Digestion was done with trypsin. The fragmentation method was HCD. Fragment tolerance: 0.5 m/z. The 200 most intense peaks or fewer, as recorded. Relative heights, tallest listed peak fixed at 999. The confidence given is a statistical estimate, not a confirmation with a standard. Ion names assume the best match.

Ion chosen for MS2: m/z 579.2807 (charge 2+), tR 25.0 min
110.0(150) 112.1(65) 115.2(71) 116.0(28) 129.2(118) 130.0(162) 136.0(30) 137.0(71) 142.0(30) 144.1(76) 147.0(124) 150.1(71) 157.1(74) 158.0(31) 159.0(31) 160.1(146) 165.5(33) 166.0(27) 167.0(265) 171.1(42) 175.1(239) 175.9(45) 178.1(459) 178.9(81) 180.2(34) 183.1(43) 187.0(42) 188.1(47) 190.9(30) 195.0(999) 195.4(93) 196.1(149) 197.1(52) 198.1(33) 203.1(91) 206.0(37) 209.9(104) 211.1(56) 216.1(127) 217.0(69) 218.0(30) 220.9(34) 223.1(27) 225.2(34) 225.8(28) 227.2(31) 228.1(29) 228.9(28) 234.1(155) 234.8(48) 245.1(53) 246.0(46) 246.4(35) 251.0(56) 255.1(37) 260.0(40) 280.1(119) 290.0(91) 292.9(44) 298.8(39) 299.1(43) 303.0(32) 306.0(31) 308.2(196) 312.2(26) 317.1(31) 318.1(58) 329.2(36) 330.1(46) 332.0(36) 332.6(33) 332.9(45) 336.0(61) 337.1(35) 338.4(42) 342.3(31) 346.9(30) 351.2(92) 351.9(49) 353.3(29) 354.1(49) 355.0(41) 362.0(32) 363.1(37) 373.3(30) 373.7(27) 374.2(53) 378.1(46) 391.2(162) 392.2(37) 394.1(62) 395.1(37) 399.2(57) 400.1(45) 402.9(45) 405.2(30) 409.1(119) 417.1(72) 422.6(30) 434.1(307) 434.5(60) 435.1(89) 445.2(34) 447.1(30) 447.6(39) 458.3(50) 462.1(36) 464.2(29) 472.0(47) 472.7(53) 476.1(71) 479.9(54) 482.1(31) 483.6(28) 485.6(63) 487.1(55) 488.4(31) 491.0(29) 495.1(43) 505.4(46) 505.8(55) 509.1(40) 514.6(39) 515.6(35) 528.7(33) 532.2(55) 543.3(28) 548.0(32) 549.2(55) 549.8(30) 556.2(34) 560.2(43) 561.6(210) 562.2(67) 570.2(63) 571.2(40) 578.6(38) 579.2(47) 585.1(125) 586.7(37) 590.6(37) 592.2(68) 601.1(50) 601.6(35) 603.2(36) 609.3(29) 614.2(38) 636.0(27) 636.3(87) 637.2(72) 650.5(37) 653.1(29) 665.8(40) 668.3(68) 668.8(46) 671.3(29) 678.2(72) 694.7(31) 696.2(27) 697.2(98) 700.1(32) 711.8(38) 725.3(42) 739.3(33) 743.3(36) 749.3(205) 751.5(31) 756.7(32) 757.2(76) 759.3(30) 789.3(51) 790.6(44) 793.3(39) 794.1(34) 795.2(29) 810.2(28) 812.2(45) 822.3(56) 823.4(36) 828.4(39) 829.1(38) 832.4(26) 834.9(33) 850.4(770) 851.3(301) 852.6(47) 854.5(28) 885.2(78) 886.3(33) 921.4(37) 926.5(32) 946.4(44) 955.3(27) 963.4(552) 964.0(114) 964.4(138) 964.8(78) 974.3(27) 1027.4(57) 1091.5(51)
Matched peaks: 110.0 H immonium | 167.0 a(2) | 175.1 y(1) | 195.0 b(2) | 280.1 a(3) | 290.0 y(2) | 308.2 b(3) | 391.2 b(4)-H2O | 392.2 b(4)-H2O 13C | 409.1 b(4) | 434.1 y(4) | 549.2 y(5) | 609.3 b(6) | 636.3 y(6) | 749.3 y(7) | 793.3 b(8)-H2O | 850.4 y(8) | 851.3 y(8) 13C | 963.4 y(9)
Candidate: GHLTLSDSGDR - firm
Modified residues: none
Theoretical neutral mass: 1156.5473 Da
Precursor error: -0.4 ppm
Matched intensity: 33%
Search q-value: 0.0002
Neutral mass: 1156.547 Da
Stretches of unproven order: G1-H2, S8-G9